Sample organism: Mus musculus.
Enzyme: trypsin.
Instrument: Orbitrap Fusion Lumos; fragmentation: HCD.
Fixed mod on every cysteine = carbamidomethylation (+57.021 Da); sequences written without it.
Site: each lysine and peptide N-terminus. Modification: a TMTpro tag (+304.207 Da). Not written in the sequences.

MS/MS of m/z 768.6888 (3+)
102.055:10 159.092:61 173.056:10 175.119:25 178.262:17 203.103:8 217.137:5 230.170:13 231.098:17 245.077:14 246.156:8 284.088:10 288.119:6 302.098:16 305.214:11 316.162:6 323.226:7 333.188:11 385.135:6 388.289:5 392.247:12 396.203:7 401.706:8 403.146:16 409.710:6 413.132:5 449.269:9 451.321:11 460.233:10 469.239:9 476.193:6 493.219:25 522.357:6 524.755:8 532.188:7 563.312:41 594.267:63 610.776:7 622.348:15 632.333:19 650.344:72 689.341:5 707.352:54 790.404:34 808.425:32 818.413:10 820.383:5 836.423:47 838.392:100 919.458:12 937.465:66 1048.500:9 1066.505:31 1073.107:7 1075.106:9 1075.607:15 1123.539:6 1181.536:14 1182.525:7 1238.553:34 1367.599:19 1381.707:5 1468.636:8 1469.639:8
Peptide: SGNSWTEGDEVMLTCSAR
P(correct): 0.99
Formula: C88[13C]7H151N25[15N]2O35S2; Calculated mass: 2303.0483 Da; Precursor mass error: -1.6 ppm; Explained intensity: 84%; Bond coverage: 17 of 17; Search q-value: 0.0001; From protein: Basal cell adhesion molecule (Bcam, Q9R069); Protein positions: 453-470
Peak annotations:
102.055,imm. E
159.092,imm. W
173.056,internal-GD
175.119,y1
203.103,internal-TE-CO
231.098,internal-TE
245.077,internal-DE
246.156,y2
284.088,internal-EGD-H2O
288.119,internal-TEG
302.098,internal-EGD
305.214,intact tag
316.162,y3-NH3
333.188,y3
392.247,b1
403.146,internal-TEGD
449.269,b2
460.233,y8-H2O²⁺
476.193,y4-NH3
493.219,y4
524.755,y9-H2O²⁺
563.312,b3
594.267,y5
610.776,y11-H2O²⁺
622.348,a4
632.333,b4-H2O
650.344,b4
689.341,y6-H2O
707.352,y6
808.425,a5
818.413,b5-H2O
820.383,y7-H2O
836.423,b5
838.392,y7
919.458,b6-H2O
937.465,b6
1048.500,b7-H2O
1066.505,b7
1123.539,b8
1181.536,y10
1238.553,b9
1367.599,b10
1468.636,y13
1469.639,y13 iso1